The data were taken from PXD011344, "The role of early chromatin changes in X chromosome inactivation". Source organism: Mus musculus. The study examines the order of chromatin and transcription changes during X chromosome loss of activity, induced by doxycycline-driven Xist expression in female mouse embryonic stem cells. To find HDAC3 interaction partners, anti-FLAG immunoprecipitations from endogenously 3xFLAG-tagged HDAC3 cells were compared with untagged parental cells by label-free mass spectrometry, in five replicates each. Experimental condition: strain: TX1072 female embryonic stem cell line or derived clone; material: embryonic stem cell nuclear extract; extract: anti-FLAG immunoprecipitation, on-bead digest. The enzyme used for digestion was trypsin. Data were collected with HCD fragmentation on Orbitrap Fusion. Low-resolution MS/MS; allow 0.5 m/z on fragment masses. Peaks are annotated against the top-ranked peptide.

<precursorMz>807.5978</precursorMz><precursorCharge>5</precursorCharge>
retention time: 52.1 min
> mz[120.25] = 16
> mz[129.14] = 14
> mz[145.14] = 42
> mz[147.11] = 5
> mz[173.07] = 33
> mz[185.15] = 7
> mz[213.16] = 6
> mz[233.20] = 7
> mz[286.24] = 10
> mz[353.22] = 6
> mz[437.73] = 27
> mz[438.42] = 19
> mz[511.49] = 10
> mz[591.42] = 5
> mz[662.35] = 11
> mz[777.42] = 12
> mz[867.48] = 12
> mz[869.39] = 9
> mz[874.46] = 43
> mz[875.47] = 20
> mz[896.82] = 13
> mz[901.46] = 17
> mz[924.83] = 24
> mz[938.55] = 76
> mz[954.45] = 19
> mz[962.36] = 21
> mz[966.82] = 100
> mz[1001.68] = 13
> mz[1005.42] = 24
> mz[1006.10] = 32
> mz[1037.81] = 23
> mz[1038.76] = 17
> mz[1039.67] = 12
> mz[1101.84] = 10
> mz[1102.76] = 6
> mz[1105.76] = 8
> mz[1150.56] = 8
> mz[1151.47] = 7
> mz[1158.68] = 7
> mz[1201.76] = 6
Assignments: [(120.25, "imm. F"), (129.14, "y1-H2O"), (145.14, "a2"), (147.11, "y1"), (173.07, "b2"), (286.24, "b3"), (437.73, "y9++"), (511.49, "y10++"), (591.42, "y6"), (662.35, "y7"), (777.42, "y8"), (867.48, "b16++ or y25-H2O+++"), (874.46, "y9"), (875.47, "y9 isotope"), (901.46, "b8-H2O"), (924.83, "b26+++"), (938.55, "y18++"), (962.36, "b27+++"), (1037.81, "y20++"), (1101.84, "y21++"), (1150.56, "y11"), (1151.47, "y11 isotope")]
Likeliest peptide: TALFENDKNAAIENDSVKPTRPSSNAIEFPDANCAGVK
Chance of being right: 90%
Chemical formula: C172H273N49O61S; Theoretical neutral mass: 4032.9487 Da; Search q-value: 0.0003